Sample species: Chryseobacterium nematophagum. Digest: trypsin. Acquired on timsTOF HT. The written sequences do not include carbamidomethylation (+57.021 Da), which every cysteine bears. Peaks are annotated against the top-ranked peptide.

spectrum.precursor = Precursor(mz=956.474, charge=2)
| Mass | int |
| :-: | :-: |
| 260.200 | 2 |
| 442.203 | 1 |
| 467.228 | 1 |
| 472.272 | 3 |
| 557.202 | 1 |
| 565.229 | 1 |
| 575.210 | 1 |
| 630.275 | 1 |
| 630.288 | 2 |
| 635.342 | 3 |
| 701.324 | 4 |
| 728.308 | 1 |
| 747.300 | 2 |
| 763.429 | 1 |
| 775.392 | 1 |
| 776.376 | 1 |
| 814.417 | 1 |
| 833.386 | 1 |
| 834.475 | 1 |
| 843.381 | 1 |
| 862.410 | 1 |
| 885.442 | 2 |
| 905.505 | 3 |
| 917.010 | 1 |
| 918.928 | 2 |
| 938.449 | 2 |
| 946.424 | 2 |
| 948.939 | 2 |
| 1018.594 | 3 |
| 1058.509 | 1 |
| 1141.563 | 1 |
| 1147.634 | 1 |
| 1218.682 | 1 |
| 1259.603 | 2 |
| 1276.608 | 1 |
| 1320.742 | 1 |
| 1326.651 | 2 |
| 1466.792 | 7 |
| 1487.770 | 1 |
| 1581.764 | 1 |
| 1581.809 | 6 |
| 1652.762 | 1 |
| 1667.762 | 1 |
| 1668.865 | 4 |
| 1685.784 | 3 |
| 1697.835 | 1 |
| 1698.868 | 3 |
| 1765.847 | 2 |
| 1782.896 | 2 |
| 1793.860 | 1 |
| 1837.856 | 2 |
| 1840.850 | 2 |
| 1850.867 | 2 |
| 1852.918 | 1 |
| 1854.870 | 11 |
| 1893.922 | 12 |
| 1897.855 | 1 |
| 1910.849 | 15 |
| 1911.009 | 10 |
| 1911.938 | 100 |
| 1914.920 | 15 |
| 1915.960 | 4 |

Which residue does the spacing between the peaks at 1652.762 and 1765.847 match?
The match is leucine or isoleucine (L/I): gap 113.085, residue mass 113.084.

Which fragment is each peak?
260.200: y2
472.272: y4
575.210: b5-H2O
630.288: b12-H2O++
635.342: y5
747.300: b7-H2O
763.429: y6
834.475: y7
905.505: y8
1018.594: y9
1147.634: y10
1218.682: y11
1259.603: b12-H2O
1466.792: y13
1581.809: y14
1652.762: b15
1668.865: y15
1765.847: b16
1782.896: y16
1911.938: precursor

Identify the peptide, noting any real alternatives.
ENSN[+0.9840]FTAELAAKYPDIK, very likely, 95%

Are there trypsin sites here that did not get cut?
Yes, 1: after K12.

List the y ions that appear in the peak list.
y2, y4, y5, y6, y7, y8, y9, y10, y11, y13, y14, y15 and y16.

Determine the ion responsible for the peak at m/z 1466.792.
You are looking at y13 at m/z 1466.792, which corresponds to the last 13 residues (FTAELAAKYPDIK), charge 1+.